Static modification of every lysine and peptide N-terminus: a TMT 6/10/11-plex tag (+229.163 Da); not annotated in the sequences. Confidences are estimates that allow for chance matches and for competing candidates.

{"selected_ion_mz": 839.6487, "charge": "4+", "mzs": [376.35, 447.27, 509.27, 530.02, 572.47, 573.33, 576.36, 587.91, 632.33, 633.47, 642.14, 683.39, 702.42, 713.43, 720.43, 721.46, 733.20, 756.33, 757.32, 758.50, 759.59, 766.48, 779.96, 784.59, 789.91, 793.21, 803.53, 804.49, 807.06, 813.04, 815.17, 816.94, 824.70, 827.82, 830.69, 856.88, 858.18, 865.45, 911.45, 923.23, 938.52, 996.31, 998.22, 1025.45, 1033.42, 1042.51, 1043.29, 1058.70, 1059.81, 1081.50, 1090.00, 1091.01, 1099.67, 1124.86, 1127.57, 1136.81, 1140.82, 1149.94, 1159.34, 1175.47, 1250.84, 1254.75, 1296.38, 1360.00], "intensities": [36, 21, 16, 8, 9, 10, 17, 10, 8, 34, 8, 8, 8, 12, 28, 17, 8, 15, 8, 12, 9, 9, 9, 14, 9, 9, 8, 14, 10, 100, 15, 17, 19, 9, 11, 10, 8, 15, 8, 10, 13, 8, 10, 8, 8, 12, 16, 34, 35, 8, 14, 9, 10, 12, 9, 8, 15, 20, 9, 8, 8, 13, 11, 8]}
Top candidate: NTATES[+79.9663]ETENENTNPAALTPLQSGEAK [0.30] / NTAT[+79.9663]ESETENENTNPAALTPLQSGEAK [0.25] / NT[+79.9663]ATESETENENTNPAALTPLQSGEAK [0.25] / NTATESET[+79.9663]ENENTNPAALTPLQSGEAK [0.05]
Taxon: Drosophila melanogaster
Neutral mass: 3354.566 Da
Annotated peaks (first sequence):
mz,ion
376.35,y1
447.27,y2
530.02,y8++
576.36,y3
633.47,y4
702.42,y5-H2O
720.43,y5
721.46,y5 isotope
813.04,y14++
816.94,b13-H3PO4++
856.88,b13-H2O++
923.23,b14++
998.22,b16-H2O++
1025.45,b7-NH3
1042.51,b7 or b17++
1058.70,y8
1090.00,b18-H2O++
1254.75,b21++ or y10-H2O

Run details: Species of origin: Drosophila melanogaster. The study examines how the calcium-activated phosphatase calcineurin regulates protein phosphorylation and abundance during egg stimulation in Drosophila. Mature oocytes and activated unfertilized eggs from control females and from females with germline calcineurin perturbation (CanB2 knockdown or constitutively active CnA) were compared by TMT10plex-labelled global proteomics and TiO2-enriched phosphoproteomics. Sample details: material: mature oocytes and activated unfertilized eggs (mixed in TMT set); extract: global proteome (high-pH reversed-phase fractions combined); mixed conditions: control and calcineurin-perturbed germline, oocyte and activated egg. Peptides were produced with trypsin as the protease. The mass spectrometer was Orbitrap Fusion. Fragment tolerance: 0.5 m/z.